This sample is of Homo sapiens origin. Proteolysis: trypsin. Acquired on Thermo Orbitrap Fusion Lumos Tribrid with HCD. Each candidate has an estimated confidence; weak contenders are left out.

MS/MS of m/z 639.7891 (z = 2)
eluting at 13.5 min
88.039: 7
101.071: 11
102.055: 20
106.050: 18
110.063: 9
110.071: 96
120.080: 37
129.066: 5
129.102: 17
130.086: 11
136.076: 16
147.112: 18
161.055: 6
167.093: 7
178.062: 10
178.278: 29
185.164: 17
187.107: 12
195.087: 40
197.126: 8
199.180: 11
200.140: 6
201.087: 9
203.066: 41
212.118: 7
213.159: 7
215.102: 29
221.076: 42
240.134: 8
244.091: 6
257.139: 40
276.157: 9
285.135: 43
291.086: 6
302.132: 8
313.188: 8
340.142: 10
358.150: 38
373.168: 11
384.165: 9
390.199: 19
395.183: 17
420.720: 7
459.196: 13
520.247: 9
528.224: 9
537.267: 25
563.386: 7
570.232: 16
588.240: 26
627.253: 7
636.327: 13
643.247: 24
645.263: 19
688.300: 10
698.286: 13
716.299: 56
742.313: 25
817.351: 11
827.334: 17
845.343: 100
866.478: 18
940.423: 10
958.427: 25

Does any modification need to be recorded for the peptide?
No, there is none to report.

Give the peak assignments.
ion	m/z
y1 +K	147.112
y2 +E	276.157
y3 +N	390.199
y4 +F	537.267
y5 +V	636.327
b2 +HF	285.135
b4 +QD	528.224
b5 +D	643.247
b6 +V	742.313
y1-H2O	129.102
y1-NH3	130.086
y3-NH3	373.168
y4-NH3	520.247
b3-H2O	395.183
a2	257.139
imm(D)	88.039
imm(Q)	101.071
imm(E)	102.055
imm(H)	110.071
imm(F)	120.080

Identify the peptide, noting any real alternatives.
{"HFQDDVFNEK": 0.99}

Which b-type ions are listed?
b2, b4, b5 and b6.